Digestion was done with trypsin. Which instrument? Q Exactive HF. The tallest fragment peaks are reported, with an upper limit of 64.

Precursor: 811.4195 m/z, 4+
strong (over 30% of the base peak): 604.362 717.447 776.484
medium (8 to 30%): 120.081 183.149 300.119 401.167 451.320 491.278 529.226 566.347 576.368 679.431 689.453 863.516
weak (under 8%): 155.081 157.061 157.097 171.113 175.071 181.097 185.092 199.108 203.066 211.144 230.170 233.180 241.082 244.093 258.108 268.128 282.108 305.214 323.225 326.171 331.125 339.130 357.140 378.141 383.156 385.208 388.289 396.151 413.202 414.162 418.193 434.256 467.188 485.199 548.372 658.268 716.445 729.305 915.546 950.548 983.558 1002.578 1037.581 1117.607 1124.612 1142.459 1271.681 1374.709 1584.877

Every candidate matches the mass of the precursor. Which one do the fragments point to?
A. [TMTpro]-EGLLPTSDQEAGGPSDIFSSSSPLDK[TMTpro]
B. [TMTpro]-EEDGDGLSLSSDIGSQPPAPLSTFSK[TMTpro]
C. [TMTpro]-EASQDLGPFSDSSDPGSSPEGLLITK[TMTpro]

Select A ([TMTpro]-EGLLPTSDQEAGGPSDIFSSSSPLDK[TMTpro]). The counts of b and y ions that match are 17 for A, 2 for B and 2 for C.

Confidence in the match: secure
Ions assigned: b4 717.447, b3 604.362, y4 776.484, y2 566.347, y1 451.320, immonium F 120.081, a3 576.368, PSD internal 300.119, y3 679.431, b2 491.278, PTSD internal 401.167, a4 689.453, y5 863.516, LP-CO internal 183.149, PTSDQ internal 529.226, b1 434.256, b6 915.546, GPSD internal 357.140, PTSDQE internal 658.268, cleaved tag 305.214, b10 1374.709, b8 1117.607, PSD-H2O internal 282.108, GL internal 171.113, PT internal 199.108, y8 1124.612, y6 950.548, PSDI internal 413.202, SSPL internal 385.208, DQ internal 244.093, y7 1037.581, QE internal 258.108, PT-H2O internal 181.097, PS-CO internal 157.097, y9 1271.681, SDQ internal 331.125, PS internal 185.092, LP internal 211.144, PLD internal 326.171, SD internal 203.066, SS-H2O internal 157.061, b7 1002.578, GP internal 155.081, SS internal 175.071